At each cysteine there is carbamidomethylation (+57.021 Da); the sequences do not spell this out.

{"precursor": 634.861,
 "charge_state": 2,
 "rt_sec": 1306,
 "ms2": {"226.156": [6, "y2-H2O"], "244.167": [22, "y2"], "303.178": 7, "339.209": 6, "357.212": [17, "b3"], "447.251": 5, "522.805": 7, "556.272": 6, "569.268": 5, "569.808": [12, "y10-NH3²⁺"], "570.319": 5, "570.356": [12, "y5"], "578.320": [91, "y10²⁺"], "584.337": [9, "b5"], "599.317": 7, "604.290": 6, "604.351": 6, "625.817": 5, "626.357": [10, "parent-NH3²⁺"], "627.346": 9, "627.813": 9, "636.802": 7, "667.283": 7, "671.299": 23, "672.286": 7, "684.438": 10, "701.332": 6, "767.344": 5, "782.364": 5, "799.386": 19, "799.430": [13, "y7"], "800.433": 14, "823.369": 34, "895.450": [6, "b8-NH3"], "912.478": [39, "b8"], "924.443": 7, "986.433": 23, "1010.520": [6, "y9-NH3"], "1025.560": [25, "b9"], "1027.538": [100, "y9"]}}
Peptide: IKDLNDNVLPK
ID confidence: 99%
Mods: none
Molecular formula: C56H97N15O18
Calculated monoisotopic mass: 1267.7136 Da
Bond coverage: 8 of 10
Precursor neutral mass: 1267.707 Da
Order not fixed by the main ion series: N7-V8, P10-K11

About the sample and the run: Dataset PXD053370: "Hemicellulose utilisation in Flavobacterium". The analysed material came from Flavobacterium sp. F52. Sample details: material: whole cells; medium: minimal A medium with glucose. Enzymatic digestion was performed using trypsin. The mass spectrometer was Orbitrap Fusion.